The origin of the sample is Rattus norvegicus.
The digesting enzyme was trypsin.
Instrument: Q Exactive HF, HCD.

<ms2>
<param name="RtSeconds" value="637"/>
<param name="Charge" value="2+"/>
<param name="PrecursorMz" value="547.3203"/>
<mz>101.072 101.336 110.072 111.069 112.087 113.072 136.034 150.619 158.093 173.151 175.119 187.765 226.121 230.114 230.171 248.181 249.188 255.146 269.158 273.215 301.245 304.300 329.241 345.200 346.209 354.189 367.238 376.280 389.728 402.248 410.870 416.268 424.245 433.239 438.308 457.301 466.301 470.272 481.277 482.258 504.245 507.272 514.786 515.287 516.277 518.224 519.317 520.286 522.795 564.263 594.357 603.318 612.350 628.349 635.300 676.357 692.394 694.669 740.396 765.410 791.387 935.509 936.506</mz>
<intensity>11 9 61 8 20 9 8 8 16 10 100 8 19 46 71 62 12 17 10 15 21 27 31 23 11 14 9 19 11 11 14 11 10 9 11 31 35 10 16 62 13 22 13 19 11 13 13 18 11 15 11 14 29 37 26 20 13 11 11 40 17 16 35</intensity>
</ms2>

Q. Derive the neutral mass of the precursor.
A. 1092.626 Da, where the mass equals 2 times (m/z − 1.00728).

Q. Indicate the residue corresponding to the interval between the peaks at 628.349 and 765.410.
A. It works out to 137.061, which fits histidine (H) (residue mass 137.059).

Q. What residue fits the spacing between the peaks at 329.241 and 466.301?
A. A difference of 137.060 is observed; it matches histidine (H), residue mass 137.059.

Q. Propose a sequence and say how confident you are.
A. [TMT6plex]-VHPEVQR
Chance of being right: 0.85
Also possible: none of these [0.15]

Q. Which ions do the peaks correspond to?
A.
* 101.072 = Imm-Q
* 110.072 = Imm-H
* 112.087 = Imm-R-17
* 158.093 = y1-17
* 175.119 = y1
* 230.171 = tag ion
* 301.245 = a1
* 329.241 = b1
* 402.248 = y3
* 438.308 = a2
* 466.301 = b2
* 628.349 = y5
* 692.394 = b4
* 765.410 = y6